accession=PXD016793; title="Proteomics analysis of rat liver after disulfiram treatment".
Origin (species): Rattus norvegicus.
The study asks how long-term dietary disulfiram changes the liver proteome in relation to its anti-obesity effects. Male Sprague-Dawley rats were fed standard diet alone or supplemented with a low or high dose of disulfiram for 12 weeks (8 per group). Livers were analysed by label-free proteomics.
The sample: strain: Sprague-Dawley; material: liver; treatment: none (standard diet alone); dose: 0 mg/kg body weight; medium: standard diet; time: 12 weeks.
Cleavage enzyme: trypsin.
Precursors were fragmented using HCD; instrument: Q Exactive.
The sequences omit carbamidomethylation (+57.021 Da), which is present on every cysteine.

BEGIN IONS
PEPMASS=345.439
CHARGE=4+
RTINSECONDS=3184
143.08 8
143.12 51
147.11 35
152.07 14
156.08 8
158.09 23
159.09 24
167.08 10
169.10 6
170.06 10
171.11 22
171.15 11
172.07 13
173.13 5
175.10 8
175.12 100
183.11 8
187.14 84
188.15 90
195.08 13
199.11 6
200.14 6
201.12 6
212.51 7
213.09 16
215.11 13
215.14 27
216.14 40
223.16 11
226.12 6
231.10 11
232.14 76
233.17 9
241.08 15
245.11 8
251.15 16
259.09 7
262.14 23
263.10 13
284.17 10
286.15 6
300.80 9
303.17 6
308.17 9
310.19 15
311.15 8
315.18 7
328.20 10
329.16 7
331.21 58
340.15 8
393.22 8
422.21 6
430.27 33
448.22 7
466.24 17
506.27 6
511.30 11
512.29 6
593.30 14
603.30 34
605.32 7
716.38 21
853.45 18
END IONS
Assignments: b2 = 143.08, y1-NH3 = 158.09, y1 = 175.12, y2-NH3 = 286.15, y2 = 303.17, y3 = 466.24, y4 = 603.30, y5 = 716.38, y6 = 853.45
Putative peptide: AAVNGIHLHYQR (confidence 0.99)
Mods: none
Elemental formula: C61H95N21O16
Calculated monoisotopic mass: 1377.7266 Da
Matched intensity: 20%
Backbone bonds with an ion: 7 of 11
Precursor neutral mass: 1377.727 Da
Order not fixed by the main ion series: V3-I6